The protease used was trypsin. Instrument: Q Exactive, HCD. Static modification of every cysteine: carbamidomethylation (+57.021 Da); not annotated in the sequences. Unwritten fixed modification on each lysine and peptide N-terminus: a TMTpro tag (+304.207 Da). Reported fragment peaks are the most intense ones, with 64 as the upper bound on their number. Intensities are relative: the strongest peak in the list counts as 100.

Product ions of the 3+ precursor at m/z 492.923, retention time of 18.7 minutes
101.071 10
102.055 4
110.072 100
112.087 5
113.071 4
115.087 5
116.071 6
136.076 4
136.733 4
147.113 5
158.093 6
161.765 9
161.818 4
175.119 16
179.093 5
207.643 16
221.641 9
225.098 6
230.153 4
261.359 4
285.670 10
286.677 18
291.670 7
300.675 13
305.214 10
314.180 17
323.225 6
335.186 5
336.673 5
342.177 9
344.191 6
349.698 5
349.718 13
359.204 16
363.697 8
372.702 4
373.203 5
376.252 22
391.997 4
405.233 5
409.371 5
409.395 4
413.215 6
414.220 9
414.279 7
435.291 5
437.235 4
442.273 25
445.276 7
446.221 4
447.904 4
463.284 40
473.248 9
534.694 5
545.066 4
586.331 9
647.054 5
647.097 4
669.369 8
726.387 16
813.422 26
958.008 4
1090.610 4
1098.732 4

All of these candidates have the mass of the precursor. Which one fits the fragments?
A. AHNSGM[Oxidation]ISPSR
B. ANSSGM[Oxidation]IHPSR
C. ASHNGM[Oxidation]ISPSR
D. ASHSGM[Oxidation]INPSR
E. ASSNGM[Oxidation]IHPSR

Pick D, ASHSGM[Oxidation]INPSR. b and y ion matches: 4 for A, 3 for B, 5 for C, 10 for D and 4 for E.

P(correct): 99%
Fragment ions: immonium H (110.072), immonium R-NH3 (112.087), y1-NH3 (158.093), y1 (175.119), internal SH (225.098), b3-H2O^2 (291.670), b3^2 (300.675), intact tag (305.214), b4-H2O^2 (335.186), y3-NH3 (342.177), b4^2 (344.191), y3 (359.204), b5-H2O^2 (363.697), b5^2 (372.702), b1 (376.252), a2 (435.291), b2-H2O (445.276), b6^2 (446.221), b2 (463.284), y4 (473.248), y5 (586.331), b4-H2O (669.369), b5-H2O (726.387), y8-CH4SO (813.422)